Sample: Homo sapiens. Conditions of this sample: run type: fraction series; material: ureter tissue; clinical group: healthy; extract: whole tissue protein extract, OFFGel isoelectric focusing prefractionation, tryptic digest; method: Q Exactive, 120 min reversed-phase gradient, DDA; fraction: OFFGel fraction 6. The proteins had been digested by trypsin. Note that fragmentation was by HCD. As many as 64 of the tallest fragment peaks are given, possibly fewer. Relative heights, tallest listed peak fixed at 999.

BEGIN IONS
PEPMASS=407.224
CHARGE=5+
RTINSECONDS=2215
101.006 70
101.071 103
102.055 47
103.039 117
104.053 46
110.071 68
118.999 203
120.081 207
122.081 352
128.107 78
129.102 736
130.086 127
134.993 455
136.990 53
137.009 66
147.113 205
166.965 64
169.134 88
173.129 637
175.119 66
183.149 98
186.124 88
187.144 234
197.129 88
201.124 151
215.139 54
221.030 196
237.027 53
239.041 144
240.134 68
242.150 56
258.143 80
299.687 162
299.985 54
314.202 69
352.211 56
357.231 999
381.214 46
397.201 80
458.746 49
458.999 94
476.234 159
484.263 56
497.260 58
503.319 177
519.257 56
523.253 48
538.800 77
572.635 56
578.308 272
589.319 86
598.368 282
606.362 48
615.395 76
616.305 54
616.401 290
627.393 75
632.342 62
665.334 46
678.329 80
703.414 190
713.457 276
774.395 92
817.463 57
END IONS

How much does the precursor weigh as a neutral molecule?
In daltons, 2031.084, from (m/z − 1.00728) × 5.

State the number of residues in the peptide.
The peptide is 18 residues long.

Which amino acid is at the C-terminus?
The residue is lysine (K).

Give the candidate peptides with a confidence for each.
VTVGKDDIQKMNPPKFSK
Est. probability: 0.99

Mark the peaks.
101.071,imm Q
104.053,imm M
120.081,imm F
129.102,y1-H2O
130.086,y1-NH3
147.113,y1
173.129,a2
201.124,b2
240.134,int. TVG-H2O
258.143,int. TVG
352.211,y6 2+
381.214,y3
538.800,y9 2+
578.308,y15 3+
606.362,y5
703.414,y6
774.395,y13 2+
817.463,y7